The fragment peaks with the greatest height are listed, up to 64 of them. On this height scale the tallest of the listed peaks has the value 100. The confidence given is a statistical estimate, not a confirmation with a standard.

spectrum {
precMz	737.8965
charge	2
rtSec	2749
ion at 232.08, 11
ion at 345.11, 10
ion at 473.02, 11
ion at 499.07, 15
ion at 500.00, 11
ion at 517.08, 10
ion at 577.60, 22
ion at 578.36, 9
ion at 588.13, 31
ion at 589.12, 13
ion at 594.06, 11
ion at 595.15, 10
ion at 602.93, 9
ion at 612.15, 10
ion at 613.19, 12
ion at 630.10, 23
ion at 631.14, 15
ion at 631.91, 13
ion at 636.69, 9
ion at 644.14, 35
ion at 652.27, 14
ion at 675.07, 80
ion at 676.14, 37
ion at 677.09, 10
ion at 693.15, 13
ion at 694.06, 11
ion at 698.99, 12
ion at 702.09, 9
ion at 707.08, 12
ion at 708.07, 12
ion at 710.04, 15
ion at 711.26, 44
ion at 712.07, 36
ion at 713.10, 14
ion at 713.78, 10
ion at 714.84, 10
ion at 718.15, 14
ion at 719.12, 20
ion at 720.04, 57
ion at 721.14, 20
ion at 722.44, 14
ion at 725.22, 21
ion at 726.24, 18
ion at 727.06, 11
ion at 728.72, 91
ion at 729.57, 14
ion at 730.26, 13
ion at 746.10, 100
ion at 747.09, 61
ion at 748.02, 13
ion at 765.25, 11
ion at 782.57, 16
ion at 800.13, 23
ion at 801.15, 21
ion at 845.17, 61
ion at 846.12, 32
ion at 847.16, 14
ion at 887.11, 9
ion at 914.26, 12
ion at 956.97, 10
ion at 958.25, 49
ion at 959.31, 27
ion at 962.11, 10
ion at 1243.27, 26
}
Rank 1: TTSNLLVASDQIGR
Probability: 0.99
Modifications: none; Monoisotopic mass: 1473.7787 Da; Precursor mass error: -0.2 ppm; Matched intensity: 52%; Backbone bonds with an ion: 9 of 13; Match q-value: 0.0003; Measured neutral mass: 1473.778 Da
Fragment ions:
m/z 746.10: y7
m/z 728.72: prec-H2O 2+
m/z 675.07: y6
m/z 845.17: y8
m/z 747.09: y7 iso1
m/z 958.25: y9
m/z 676.14: y6 iso1
m/z 846.12: y8 iso1
m/z 588.13: y5
m/z 959.31: y9 iso1
m/z 1243.27: b12
m/z 630.10: b6
m/z 800.13: b8
m/z 499.07: b5-H2O
m/z 589.12: y5 iso1
m/z 473.02: y4
m/z 345.11: y3
m/z 517.08: b5
m/z 612.15: b6-H2O
m/z 636.69: y12 2+
m/z 887.11: b9

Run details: Digestion: trypsin. Fragment ions were generated by CID. Fragment m/z values are accurate only to about 0.5.